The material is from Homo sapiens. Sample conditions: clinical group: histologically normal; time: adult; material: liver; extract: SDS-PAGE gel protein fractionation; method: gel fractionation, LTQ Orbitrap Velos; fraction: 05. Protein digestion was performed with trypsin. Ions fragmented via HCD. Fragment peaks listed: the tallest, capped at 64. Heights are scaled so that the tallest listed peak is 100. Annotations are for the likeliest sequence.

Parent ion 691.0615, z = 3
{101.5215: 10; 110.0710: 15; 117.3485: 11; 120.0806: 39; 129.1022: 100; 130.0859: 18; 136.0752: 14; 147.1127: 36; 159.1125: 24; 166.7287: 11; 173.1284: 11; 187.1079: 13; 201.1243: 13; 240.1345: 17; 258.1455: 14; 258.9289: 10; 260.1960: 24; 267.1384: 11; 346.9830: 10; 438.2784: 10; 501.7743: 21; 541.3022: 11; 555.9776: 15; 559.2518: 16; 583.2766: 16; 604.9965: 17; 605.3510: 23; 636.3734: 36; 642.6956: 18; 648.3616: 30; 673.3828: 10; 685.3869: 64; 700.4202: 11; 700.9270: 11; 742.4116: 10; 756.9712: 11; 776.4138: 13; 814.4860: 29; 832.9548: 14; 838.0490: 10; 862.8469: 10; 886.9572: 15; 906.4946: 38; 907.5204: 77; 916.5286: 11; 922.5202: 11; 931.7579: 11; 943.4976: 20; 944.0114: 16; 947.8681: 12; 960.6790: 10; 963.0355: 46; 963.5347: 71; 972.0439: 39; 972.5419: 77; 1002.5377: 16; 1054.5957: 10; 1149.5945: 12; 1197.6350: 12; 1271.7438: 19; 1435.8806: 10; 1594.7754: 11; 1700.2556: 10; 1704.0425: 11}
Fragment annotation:
mz,ion
147.1127,y(1) +K
260.1960,y(2) +L
438.2784,y(7)^2+
1271.7438,y(11)
636.3734,y(11)^2+
700.4202,y(12)^2+ +K
756.9712,y(13)^2+ +L
814.4860,y(14)^2+ +D
907.5204,y(15)^2+ +W
605.3510,y(15)^3+
972.0439,y(16)^2+ +E
648.3616,y(16)^3+
258.1455,b(2) +KE
559.2518,b(4) +WD
541.3022,b(9)^2+
776.4138,b(13)^2+
832.9548,b(14)^2+ +I
906.4946,b(15)^2+ +F
963.0355,b(16)^2+ +L
129.1022,y(1)-H2O
130.0859,y(1)-NH3
963.5347,y(16)-NH3^2+
240.1345,b(2)-H2O
685.3869,parent-NH3^3+
120.0806,F immonium
700.9270,y(12)^2+ isotope
972.5419,y(16)^2+ isotope
Peptide: KEWDLKPIADRAQIFLK
Posterior probability: 0.99
Alternatives: none found
Molecular formula: C97H155N25O25 | Monoisotopic mass: 2070.1626 Da | Mass error: +0.0 ppm | Explained intensity: 65% | Cleavages seen: 12 of 16 | Organism: Homo sapiens